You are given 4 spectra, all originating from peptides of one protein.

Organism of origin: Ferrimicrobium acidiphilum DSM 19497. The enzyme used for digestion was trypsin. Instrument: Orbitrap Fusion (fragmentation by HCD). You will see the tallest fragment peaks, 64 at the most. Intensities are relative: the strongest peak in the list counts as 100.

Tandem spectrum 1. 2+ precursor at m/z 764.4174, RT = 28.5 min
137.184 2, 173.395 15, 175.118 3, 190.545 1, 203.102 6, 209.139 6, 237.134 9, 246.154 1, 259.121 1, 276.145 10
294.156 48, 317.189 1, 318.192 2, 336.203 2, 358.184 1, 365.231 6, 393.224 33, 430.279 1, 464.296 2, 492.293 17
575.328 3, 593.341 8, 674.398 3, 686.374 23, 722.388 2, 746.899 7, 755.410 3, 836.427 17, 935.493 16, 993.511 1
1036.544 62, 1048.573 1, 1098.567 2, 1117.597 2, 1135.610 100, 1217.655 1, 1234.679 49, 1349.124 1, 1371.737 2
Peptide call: GVHVVTVNEYLAAR
Confidence: very high, 99%
Fragment assignments: y1 at 175.118 | int VH-CO at 209.139 | int VH at 237.134 | y2 at 246.154 | b3-H2O at 276.145 | b3 at 294.156 | y3 at 317.189 | int VHV at 336.203 | a4 at 365.231 | b4 at 393.224 | y4 at 430.279 | a5 at 464.296 | b5 at 492.293 | b6-H2O at 575.328 | b6 at 593.341 | b7-H2O at 674.398 | y12++ at 686.374 | y6 at 722.388 | parent-H2O++ at 755.410 | y7 at 836.427 | b9 at 935.493 | y9 at 1036.544 | b10 at 1098.567 | y10-H2O at 1117.597 | y10 at 1135.610 | y11-NH3 at 1217.655 | y11 at 1234.679 | y12 at 1371.737

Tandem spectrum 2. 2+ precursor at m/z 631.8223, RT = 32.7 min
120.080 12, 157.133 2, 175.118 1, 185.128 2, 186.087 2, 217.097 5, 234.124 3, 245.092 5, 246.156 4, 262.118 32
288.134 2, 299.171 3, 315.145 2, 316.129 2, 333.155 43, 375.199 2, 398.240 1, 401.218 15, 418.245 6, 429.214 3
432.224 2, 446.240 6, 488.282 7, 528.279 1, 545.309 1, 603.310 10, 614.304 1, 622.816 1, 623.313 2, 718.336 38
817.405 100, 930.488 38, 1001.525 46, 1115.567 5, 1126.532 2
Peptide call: FNAIVDDIEAR
Confidence: very high, 99%
Fragment assignments: F immonium at 120.080 | int AI-CO at 157.133 | y1 at 175.118 | int AI at 185.128 | int NA at 186.087 | a2 at 234.124 | b2-NH3 at 245.092 | y2 at 246.156 | b2 at 262.118 | int NAI at 299.171 | b3-H2O at 315.145 | b3-NH3 at 316.129 | b3 at 333.155 | y3 at 375.199 | int NAIV at 398.240 | a4 at 418.245 | b4-NH3 at 429.214 | b4 at 446.240 | y4 at 488.282 | b5-NH3 at 528.279 | b5 at 545.309 | y5 at 603.310 | parent-H2O++ at 622.816 | parent-NH3++ at 623.313 | y6 at 718.336 | y7 at 817.405 | y8 at 930.488 | y9 at 1001.525 | y10 at 1115.567

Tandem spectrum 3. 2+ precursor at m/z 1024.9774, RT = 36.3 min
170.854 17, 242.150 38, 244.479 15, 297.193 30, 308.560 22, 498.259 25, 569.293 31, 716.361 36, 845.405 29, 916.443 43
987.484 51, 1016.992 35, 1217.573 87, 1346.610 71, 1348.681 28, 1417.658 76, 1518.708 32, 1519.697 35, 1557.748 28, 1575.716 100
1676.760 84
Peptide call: LAGMTGTAETEAAEFASTYK
Confidence: very high, 99%
Fragment assignments: b3 at 242.150 | y4 at 498.259 | y5 at 569.293 | y6 at 716.361 | y7 at 845.405 | y8 at 916.443 | y9 at 987.484 | y11 at 1217.573 | y12 at 1346.610 | y13 at 1417.658 | y14 at 1518.708 | y15 at 1575.716 | y16 at 1676.760

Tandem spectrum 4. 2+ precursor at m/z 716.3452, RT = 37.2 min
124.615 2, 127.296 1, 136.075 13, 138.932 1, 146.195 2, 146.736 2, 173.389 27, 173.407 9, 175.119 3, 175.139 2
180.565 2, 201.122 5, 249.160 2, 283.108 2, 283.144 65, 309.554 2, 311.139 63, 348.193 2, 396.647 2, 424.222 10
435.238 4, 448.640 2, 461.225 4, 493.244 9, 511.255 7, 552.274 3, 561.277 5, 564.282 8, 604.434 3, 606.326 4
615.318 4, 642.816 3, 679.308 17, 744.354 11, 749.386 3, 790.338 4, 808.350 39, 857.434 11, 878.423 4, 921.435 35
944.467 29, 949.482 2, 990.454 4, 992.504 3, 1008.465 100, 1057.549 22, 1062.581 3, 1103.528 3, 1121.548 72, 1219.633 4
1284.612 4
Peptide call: FYLSLEDELM(ox)R
Confidence: very high, 99%
Fragment assignments: Y immonium at 136.075 | y1 at 175.119 | int LS at 201.122 | a2 at 283.144 | b2 at 311.139 | b3 at 424.222 | y3 at 435.238 | y7++ at 461.225 | b4-H2O at 493.244 | b4 at 511.255 | y9-H2O++ at 552.274 | y9++ at 561.277 | y4 at 564.282 | b5-H2O at 606.326 | y10++ at 642.816 | y5 at 679.308 | y6-CH4SO at 744.354 | y6-H2O at 790.338 | y6 at 808.350 | y7-CH4SO at 857.434 | y7 at 921.435 | y8-CH4SO at 944.467 | y8-H2O at 990.454 | y8 at 1008.465 | y9-CH4SO at 1057.549 | y9 at 1121.548 | y10 at 1284.612

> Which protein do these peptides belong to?
Protein translocase subunit SecA (secA, A0A0D8FVV7).

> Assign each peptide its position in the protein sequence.
GVHVVTVNEYLAAR (123-136), LAGMTGTAETEAAEFASTYK (368-387), FNAIVDDIEAR (416-426), FYLSLEDELMR (580-590).

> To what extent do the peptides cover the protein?
Residue count: 56 covered of 912 total (6%).